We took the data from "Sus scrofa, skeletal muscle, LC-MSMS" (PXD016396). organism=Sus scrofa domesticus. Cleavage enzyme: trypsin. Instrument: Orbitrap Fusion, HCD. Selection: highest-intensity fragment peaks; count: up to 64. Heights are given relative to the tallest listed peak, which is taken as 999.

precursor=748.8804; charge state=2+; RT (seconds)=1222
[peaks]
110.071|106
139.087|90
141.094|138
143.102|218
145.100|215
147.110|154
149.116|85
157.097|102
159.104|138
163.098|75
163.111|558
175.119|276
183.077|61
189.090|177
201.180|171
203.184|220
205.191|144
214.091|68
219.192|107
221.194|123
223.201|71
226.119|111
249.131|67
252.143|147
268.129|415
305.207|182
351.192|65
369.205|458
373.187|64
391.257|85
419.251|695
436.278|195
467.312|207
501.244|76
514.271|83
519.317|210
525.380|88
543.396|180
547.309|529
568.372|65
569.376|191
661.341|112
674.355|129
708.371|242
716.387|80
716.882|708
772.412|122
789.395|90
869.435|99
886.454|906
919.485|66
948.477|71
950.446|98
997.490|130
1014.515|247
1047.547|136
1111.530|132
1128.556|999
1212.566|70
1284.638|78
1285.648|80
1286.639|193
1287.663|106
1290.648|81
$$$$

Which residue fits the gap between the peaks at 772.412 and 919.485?
The gap equals 147.073 and corresponds to phenylalanine (F), which has a residue mass of 147.068.

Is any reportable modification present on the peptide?
Yes. To be listed: an iTRAQ 8-plex tag on the N-terminus and oxidation on M8.

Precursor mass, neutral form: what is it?
1495.746 Da [(m/z − 1.00728) × 2].

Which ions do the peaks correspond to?
y1 +R 175.119, y7 950.446, b1 +[+304.2054]-N 419.251, b2 +Q 547.309, b4 +PQ 772.412, b5 +F 919.485, b6 +Q 1047.547, y4-CH4SO 514.271, y6-CH4SO 789.395, a1 391.257, a2 519.317, precursor-CH4SO(2+) 716.882

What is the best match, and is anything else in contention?
- [+304.2054]-NQPQFQQM[+15.9949]R (99%)

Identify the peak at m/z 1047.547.
m/z 1047.547: b6, the first 6 residues (NQPQFQ), charge 1+.